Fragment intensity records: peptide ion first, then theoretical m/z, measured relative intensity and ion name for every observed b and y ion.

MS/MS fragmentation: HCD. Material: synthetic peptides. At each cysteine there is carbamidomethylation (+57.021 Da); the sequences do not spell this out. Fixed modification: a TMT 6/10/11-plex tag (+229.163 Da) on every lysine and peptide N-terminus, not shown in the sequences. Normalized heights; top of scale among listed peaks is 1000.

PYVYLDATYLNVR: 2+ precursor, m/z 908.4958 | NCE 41
	[175.12,1000] [y(1)]
	[274.19,190] [y(2)]
	[327.22,50] [b(1)]
	[388.23,110] [y(3)]
	[490.29,970] [b(2)]
	[501.31,130] [y(4)]
	[589.35,770] [b(3)]
	[664.38,100] [y(5)]
	[752.42,480] [b(4)]
	[765.43,50] [y(6)]
	[836.46,830] [y(7)]
	[865.50,160] [b(5)]
	[951.49,90] [y(8)]
	[980.53,340] [b(6)]
	[1051.57,130] [b(7)]
	[1064.57,60] [y(9)]
	[1152.61,80] [b(8)]
	[1227.64,90] [y(10)]
	[1326.71,40] [y(11)]

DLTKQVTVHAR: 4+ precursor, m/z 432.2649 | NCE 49
	[175.12,500] [y(1)]
	[192.11,170] [y(3)^2]
	[241.65,10] [y(4)^2]
	[246.16,300] [y(2)]
	[345.20,1000] [b(1)]
	[383.21,280] [y(3)]
	[458.28,280] [b(2)]
	[458.80,360] [b(4)^2]
	[482.28,120] [y(4)]
	[522.83,130] [b(5)^2]
	[559.33,90] [b(3)]
	[583.33,90] [y(5)]
	[682.40,10] [y(6)]

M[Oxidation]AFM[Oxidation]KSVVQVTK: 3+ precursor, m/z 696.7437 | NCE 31
	[352.73,23] [y(4)^2]
	[376.28,419] [y(1)]
	[377.21,198] [b(1)]
	[448.24,93] [b(2)]
	[477.32,837] [y(2)]
	[550.31,35] [b(5)^2]
	[576.39,604] [y(3)]
	[593.82,233] [b(6)^2]
	[595.31,70] [b(3)]
	[643.36,500] [b(7)^2]
	[673.94,209] [y(8)^2]
	[704.45,930] [y(4)]
	[747.46,105] [y(9)^2]
	[756.92,279] [b(9)^2]
	[803.52,1000] [y(5)]
	[806.45,163] [b(10)^2]
	[820.99,140] [y(10)^2]
	[856.51,395] [y(11)^2]
	[989.62,244] [y(7)]
	[1712.95,35] [b(11)]

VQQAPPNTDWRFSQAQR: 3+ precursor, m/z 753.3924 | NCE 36
	[175.12,220] [y(1)]
	[303.18,10] [y(2)]
	[329.24,160] [b(1)]
	[374.21,20] [y(3)]
	[446.74,20] [y(7)^2]
	[457.30,120] [b(2)]
	[502.27,20] [y(4)]
	[539.78,1000] [y(8)^2]
	[585.36,260] [b(3)]
	[589.31,40] [y(5)]
	[597.29,20] [y(9)^2]
	[656.39,430] [b(4)]
	[736.37,130] [y(6)]
	[761.90,30] [b(11)^2]
	[801.89,180] [y(13)^2]
	[837.41,70] [y(14)^2]
	[901.44,50] [y(15)^2]
	[942.98,30] [b(14)^2]
	[964.54,110] [b(7)]
	[965.47,130] [y(16)^2]
	[978.50,30] [b(15)^2]
	[1042.53,90] [b(16)^2]
	[1065.59,10] [b(8)]
	[1078.55,70] [y(8)]
	[1180.62,190] [b(9)]

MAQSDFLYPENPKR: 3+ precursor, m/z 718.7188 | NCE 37
	[175.12,190] [y(1)]
	[315.22,80] [y(3)^2]
	[361.21,280] [b(1)]
	[372.24,270] [y(4)^2]
	[432.25,200] [b(2)]
	[485.29,370] [y(6)^2]
	[560.31,190] [b(3)]
	[566.82,190] [y(7)^2]
	[623.36,50] [y(8)^2]
	[629.43,110] [y(3)]
	[647.34,70] [b(4)]
	[696.90,390] [y(9)^2]
	[743.47,120] [y(4)]
	[754.41,40] [y(10)^2]
	[762.37,1000] [b(5)]
	[797.92,80] [y(11)^2]
	[861.95,70] [y(12)^2]
	[872.52,60] [y(5)]
	[897.47,170] [y(13)^2]
	[909.43,580] [b(6)]
	[969.57,790] [y(6)]
	[990.52,90] [b(13)^2]
	[1022.52,380] [b(7)]
	[1132.63,250] [y(7)]
	[1185.58,160] [b(8)]
	[1245.72,80] [y(8)]
	[1392.78,40] [y(9)]
	[1411.68,30] [b(10)]
	[1507.81,20] [y(10)]
	[1594.84,40] [y(11)]

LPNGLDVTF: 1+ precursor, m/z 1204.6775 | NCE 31
	[267.13,20] [y(2)]
	[343.25,740] [b(1)]
	[440.31,40] [b(2)]
	[554.35,130] [b(3)]
	[611.37,150] [b(4)]
	[724.46,170] [b(5)]
	[839.48,1000] [b(6)]
	[862.43,400] [y(8)]
	[938.55,280] [b(7)]
	[1039.60,150] [b(8)]

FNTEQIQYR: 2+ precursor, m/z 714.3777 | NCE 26
	[175.12,660] [y(1)]
	[338.18,180] [y(2)]
	[377.24,580] [b(1)]
	[466.24,150] [y(3)]
	[491.28,290] [b(2)]
	[579.32,110] [y(4)]
	[592.33,230] [b(3)]
	[707.38,610] [y(5)]
	[721.37,740] [b(4)]
	[836.43,180] [y(6)]
	[849.43,1000] [b(5)]
	[937.47,240] [y(7)]
	[962.51,680] [b(6)]
	[1051.52,770] [y(8)]
	[1090.57,730] [b(7)]
	[1253.64,440] [b(8)]

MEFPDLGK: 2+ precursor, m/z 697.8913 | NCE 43
	[361.21,530] [b(1)]
	[376.28,220] [y(1)]
	[379.73,10] [y(5)^2]
	[433.30,350] [y(2)]
	[490.25,1000] [b(2)]
	[546.38,510] [y(3)]
	[637.32,250] [b(3)]
	[661.41,70] [y(4)]
	[734.37,10] [b(4)]
	[758.46,360] [y(5)]
	[849.40,260] [b(5)]
	[905.53,80] [y(6)]
	[962.49,20] [b(6)]
	[1019.51,10] [b(7)]
	[1034.57,30] [y(7)]